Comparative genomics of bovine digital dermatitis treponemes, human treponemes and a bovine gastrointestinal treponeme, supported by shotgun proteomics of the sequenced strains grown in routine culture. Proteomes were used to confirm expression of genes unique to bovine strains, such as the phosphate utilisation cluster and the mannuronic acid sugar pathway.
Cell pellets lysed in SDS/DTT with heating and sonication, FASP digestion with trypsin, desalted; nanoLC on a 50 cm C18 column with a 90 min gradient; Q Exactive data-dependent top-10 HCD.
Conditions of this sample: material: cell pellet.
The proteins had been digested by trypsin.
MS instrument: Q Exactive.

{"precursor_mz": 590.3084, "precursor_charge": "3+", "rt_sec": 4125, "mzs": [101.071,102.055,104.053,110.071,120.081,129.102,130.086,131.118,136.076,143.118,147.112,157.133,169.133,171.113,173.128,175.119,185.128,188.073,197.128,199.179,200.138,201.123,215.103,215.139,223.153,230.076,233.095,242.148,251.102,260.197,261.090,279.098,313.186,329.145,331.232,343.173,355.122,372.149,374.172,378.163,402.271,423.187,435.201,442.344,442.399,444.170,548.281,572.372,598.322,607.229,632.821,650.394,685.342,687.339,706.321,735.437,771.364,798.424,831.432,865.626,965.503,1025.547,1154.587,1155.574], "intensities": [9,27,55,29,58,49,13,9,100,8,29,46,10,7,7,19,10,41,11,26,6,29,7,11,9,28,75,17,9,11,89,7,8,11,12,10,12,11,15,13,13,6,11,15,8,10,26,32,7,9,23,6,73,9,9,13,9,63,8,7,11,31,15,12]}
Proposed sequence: MELIQENILHIMER, probability 99%
Mods: none
Molecular formula: C76H129N21O23S2
Monoisotopic mass: 1767.9012 Da
Matched intensity: 42%
Bond coverage: 9 of 13
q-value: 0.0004
Order not fixed by the main ion series: M1-E2, I4-Q5, N7-I8, M12-E13
Labelled peaks: 101.071 is imm(Q), 102.055 is imm(E), 104.053 is imm(M), 110.071 is imm(H), 175.119 is y1, 233.095 is a2, 261.090 is b2, 343.173 is y5^2, 372.149 is QEN internal, 374.172 is b3, 435.201 is y3, 548.281 is y4, 632.821 is y10-H2O^2, 685.342 is y5, 798.424 is y6, 1025.547 is y8, 1154.587 is y9
Looks chimeric with: NDVDYVVTEYGIAALK, 3+, precursor 590.64. Ions: 147.112 is y1, 230.076 is b2, 260.197 is y2, 329.145 is b3, 331.232 is y3, 402.271 is y4, 444.170 is b4, 572.372 is y6, 607.229 is b5, 735.437 is y7